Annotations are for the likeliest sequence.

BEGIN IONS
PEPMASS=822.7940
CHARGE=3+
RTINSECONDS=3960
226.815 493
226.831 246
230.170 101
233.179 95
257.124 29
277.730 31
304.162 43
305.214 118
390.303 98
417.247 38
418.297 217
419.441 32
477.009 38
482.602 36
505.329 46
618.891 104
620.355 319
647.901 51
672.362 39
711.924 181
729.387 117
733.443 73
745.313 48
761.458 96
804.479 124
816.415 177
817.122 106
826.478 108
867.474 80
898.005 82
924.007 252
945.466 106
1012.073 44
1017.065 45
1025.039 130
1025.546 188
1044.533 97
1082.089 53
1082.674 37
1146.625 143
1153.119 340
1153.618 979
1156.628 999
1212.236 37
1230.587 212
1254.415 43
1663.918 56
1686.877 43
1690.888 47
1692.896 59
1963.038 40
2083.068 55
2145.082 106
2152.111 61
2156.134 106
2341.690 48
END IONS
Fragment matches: 304.162: y2 | 417.247: y3 | 672.362: y6 | 729.387: y7 | 816.415: y8 | 945.466: y9 | 1044.533: y10 | 1230.587: y12 | 867.474: y14++ | 924.007: y15++ | 1025.039: y17++ | 418.297: b1 | 505.329: b2 | 620.355: b3 | 733.443: b4 | 804.479: b5 | 618.891: b6++ | 711.924: b8++ | 761.458: b9++ | 898.005: b12++ | 1146.625: b17++ | 1017.065: b15-NH3++ | 390.303: a1 | 817.122: parent-NH3+++ | 305.214: cleaved tag | 1025.546: y17++ M+1
Assignment: (+304.21)-LSDIAK(+304.21)GEVESGPASIER 99%
Calculated mass: 2465.3623 Da; Mass error: -0.8 ppm; Matched intensity: 42%; Neutral mass: 2465.360 Da; Residues whose order the peaks leave open: G7-E8, P13-S15

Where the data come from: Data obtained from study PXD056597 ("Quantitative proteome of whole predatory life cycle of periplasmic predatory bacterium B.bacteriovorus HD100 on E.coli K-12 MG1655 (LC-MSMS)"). This sample is of Bdellovibrio bacteriovorus HD100 origin. Recorded for this sample: strain: HD100 and K-12 MG1655; material: cell pellet; genotype: wild type; medium: Ca/HEPES buffer. Protease for the digest: trypsin. Instrument used: Orbitrap Fusion Lumos.